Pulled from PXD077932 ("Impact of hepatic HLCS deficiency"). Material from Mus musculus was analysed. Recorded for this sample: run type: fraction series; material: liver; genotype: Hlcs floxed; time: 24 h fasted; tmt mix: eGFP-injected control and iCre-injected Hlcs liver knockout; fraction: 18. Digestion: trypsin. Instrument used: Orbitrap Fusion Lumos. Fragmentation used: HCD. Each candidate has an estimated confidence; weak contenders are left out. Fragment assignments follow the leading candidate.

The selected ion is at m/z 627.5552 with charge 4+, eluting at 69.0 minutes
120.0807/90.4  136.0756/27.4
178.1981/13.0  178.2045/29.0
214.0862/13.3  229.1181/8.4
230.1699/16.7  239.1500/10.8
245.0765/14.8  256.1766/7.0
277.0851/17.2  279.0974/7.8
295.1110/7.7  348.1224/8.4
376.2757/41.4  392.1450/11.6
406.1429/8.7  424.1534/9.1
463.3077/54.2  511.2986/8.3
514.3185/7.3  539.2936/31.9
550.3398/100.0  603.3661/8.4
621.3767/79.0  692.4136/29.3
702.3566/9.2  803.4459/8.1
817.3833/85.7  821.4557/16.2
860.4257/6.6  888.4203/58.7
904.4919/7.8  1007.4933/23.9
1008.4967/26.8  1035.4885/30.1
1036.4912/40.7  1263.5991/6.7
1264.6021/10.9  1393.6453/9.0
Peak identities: [(376.28, "y1 +K(tmt)"), (463.31, "y2 +S"), (550.34, "y3 +S"), (621.38, "y4 +A"), (692.41, "y5 +A"), (821.46, "y6 +E"), (256.18, "b2 +VR"), (539.29, "b5 +GPE"), (702.36, "b6 +Y"), (817.38, "b7 +D"), (888.42, "b8 +A"), (1035.49, "b9 +F"), (1263.60, "b11 +LD"), (603.37, "y4-H2O"), (803.45, "y6-H2O"), (904.49, "y7-CH4SO"), (239.15, "b2-NH3"), (120.08, "b2-NH3^2"), (511.30, "a5"), (860.43, "a8"), (1007.49, "a9"), (229.12, "int LD"), (245.08, "int DE"), (277.09, "int M(ox)E"), (279.10, "int YD"), (295.11, "int FM(ox)"), (348.12, "int M(ox)EA"), (392.15, "int DEF"), (406.14, "int EFM(ox)-H2O"), (424.15, "int EFM(ox)"), (136.08, "Imm-Y"), (230.17, "tag ion"), (1008.50, "a9 iso1")]
Possible identities:
  VRGPEYDAFLDEFM(ox)EAASSK(tmt) (confidence 0.99)
Precursor error: +1.1 ppm
Intensity explained: 88%
Protein: NADP-dependent malic enzyme (Me1, P06801)
Position in protein: 216-235
Protein's organism: Mus musculus
Order not fixed by the main ion series: V1-R2, G3-E5, L10-D11, E12-M14